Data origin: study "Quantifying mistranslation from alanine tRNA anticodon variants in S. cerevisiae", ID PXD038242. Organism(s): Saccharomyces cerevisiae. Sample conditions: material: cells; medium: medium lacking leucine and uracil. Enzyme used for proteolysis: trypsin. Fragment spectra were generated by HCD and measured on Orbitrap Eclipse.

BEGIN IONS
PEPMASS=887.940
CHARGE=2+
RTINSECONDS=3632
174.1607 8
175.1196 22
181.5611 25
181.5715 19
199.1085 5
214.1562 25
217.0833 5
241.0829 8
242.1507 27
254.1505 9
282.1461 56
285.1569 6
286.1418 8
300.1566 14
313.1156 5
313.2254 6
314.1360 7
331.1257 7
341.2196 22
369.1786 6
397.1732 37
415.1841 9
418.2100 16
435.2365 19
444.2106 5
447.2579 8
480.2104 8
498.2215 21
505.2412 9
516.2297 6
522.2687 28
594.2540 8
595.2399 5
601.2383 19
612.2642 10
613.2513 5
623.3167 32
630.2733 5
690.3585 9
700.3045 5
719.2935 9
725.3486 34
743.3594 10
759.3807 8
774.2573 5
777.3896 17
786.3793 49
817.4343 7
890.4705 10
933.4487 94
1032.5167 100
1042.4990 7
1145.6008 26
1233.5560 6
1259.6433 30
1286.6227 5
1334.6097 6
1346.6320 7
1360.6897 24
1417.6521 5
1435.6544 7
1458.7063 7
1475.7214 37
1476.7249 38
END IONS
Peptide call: EK[Acetyl]DTNIVFYTSPYR
Certainty: 95%
PTMs: acetylation on K2 | Molecular formula: C81H119N19O26 | Share of listed intensity explained: 70% | Cleavages seen: 11 of 13 | From protein: Broad-range acid phosphatase DET1 (DET1, Q99288) | Protein positions: 109-122 | Protein's organism: Saccharomyces cerevisiae | Residues the ladder does not order: E1-K2, P12-Y13
What each peak is: 175.1196 [y(1)], 435.2365 [y(3)], 522.2687 [y(4)], 623.3167 [y(5)], 786.3793 [y(6)], 933.4487 [y(7)], 1032.5167 [y(8)], 1145.6008 [y(9)], 1259.6433 [y(10)], 1360.6897 [y(11)], 1475.7214 [y(12)], 300.1566 [b(2)], 415.1841 [b(3)], 516.2297 [b(4)], 630.2733 [b(5)], 743.3594 [b(6)], 418.2100 [y(3)-NH3], 505.2412 [y(4)-NH3], 1458.7063 [y(12)-NH3], 282.1461 [b(2)-H2O], 397.1732 [b(3)-H2O], 498.2215 [b(4)-H2O], 612.2642 [b(5)-H2O], 613.2513 [b(5)-NH3], 725.3486 [b(6)-H2O], 217.0833 [int. DT], 286.1418 [int. K[Acetyl]D], 313.1156 [int. DTN-H2O], 331.1257 [int. DTN], 444.2106 [int. DTNI], 1476.7249 [y(12) M+1]